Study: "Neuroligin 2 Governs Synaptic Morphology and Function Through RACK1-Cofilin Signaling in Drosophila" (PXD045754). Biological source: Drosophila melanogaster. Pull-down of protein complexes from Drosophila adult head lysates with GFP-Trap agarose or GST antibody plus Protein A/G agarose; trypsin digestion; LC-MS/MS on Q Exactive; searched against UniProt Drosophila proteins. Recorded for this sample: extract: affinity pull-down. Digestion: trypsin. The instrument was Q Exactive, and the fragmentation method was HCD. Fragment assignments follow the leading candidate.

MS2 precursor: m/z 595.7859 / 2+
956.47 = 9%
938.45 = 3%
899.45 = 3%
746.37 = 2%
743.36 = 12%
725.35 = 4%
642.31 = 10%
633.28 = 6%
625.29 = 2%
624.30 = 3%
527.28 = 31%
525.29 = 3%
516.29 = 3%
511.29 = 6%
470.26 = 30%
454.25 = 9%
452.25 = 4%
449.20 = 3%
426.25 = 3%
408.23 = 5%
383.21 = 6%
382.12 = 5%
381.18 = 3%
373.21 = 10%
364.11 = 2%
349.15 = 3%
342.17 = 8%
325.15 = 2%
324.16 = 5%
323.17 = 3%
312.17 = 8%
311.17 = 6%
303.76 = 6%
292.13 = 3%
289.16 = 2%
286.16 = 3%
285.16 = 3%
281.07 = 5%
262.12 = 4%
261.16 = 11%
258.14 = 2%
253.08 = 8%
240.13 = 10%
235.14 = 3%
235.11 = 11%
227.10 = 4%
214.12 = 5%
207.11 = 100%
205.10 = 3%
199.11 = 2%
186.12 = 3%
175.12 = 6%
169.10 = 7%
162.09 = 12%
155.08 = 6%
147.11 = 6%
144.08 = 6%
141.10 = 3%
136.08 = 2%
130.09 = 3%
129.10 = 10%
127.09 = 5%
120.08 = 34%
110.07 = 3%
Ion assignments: F immonium (120.08) | GP-CO internal (127.09) | y1-H2O (129.10) | y1-NH3 (130.09) | y1 (147.11) | GP internal (155.08) | PE-CO internal (199.11) | FG internal (205.10) | a2 (207.11) | GGV internal (214.12) | PE internal (227.10) | b2 (235.11) | y2-H2O (258.14) | FGG internal (262.12) | b3 (292.13) | PPE internal (324.16) | b4 (349.15) | y3 (373.21) | GPPE internal (381.18) | y4-H2O (452.25) | y4 (470.26) | y5 (527.28) | y6-H2O (624.30) | y6-NH3 (625.29) | y6 (642.31) | y7-H2O (725.35) | y7 (743.36) | y9 (899.45) | y10-H2O (938.45) | y10 (956.47)
Top hit: SFGGVTN(deam)GPPEK
Confidence: 99%
Calculated mass: 1189.5615 Da; Precursor mass error: -3.6 ppm; Share of listed intensity explained: 65%; Backbone bonds with an ion: 9 of 11; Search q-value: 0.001; Measured neutral mass: 1189.557 Da; Stretches of unproven order: S1-F2, P10-E11